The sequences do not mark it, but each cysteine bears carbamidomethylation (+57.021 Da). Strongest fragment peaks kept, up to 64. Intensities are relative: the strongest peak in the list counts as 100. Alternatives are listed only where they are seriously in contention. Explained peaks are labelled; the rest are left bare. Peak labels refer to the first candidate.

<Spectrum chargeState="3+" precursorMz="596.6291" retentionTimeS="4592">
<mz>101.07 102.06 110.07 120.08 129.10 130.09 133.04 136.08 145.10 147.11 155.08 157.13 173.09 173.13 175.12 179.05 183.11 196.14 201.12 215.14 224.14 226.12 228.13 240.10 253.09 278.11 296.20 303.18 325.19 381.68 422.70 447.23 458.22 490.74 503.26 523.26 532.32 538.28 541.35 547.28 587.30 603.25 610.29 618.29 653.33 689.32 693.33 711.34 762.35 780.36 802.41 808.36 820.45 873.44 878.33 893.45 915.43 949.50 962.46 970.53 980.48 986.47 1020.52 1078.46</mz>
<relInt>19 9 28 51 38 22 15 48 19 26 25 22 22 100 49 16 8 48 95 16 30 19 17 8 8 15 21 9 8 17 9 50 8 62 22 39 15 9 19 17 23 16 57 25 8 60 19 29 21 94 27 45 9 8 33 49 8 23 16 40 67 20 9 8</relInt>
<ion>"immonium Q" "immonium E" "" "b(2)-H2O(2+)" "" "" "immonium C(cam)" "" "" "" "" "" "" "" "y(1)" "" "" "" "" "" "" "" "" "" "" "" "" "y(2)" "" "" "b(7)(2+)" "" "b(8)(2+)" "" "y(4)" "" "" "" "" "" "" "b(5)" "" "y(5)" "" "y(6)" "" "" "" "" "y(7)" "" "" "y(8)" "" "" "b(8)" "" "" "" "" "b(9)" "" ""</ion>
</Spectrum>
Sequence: KQCAS[Formyl]LQAAIADAEQR [highly likely, 85%]
PTMs: formylation on S5 | Calculated mass: 1786.8632 Da | Error: +1.3 ppm | Explained intensity: 20% | Backbone bonds with an ion: 9 of 15 | Organism: Homo sapiens | Residues whose order the peaks leave open: K1-S5, L6-Q7, A13-E14

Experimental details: The sample comes from Homo sapiens. Sample details: material: tumor tissue; clinical group: adamantinomatous craniopharyngioma. Protease: trypsin. Setup: Q Exactive Plus, HCD.